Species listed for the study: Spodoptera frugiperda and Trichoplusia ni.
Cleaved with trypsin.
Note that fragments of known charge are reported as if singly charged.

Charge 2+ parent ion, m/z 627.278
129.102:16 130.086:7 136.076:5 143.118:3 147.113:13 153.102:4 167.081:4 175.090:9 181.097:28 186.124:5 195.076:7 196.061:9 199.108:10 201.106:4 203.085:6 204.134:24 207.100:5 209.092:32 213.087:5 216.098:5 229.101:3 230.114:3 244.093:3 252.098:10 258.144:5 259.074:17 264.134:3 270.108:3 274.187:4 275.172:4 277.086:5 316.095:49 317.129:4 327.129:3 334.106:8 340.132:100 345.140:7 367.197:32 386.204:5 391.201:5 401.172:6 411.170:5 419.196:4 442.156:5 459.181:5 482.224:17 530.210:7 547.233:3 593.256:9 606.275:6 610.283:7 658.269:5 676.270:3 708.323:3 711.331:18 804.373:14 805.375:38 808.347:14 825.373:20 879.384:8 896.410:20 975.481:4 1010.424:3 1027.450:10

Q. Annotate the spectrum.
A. 129.102 y1-H2O; 130.086 y1-NH3; 136.076 Imm-Y; 147.113 y1; 175.090 int(MA-CO); 186.124 y2-H2O; 199.108 a2; 201.106 int(PM-CO); 203.085 int(MA); 204.134 y2; 209.092 b2-H2O; 216.098 int(NT); 229.101 int(PM); 230.114 int(TQ); 244.093 int(QD); 317.129 int(MAN); 327.129 int(TQD-H2O); 340.132 b3-H2O; 345.140 int(TQD); 367.197 y3; 411.170 b4-H2O; 459.181 int(NTQD); 482.224 y4; 593.256 y5-NH3; 610.283 y5; 711.331 y6; 808.347 y7-NH3; 825.373 y7; 879.384 y8-NH3; 896.410 y8; 1010.424 y9-NH3; 1027.450 y9

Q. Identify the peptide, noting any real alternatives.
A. EPMANTQDYGK, probability 99%

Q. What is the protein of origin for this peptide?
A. Spectrin alpha chain isoform X1 (LOC118262349, A0A9R0DVP7, Spodoptera frugiperda), residues 914 to 924.

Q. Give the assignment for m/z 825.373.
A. Ion: y7. m/z: 825.373. Corresponds to the last 7 residues (NTQDYGK), charge 1+.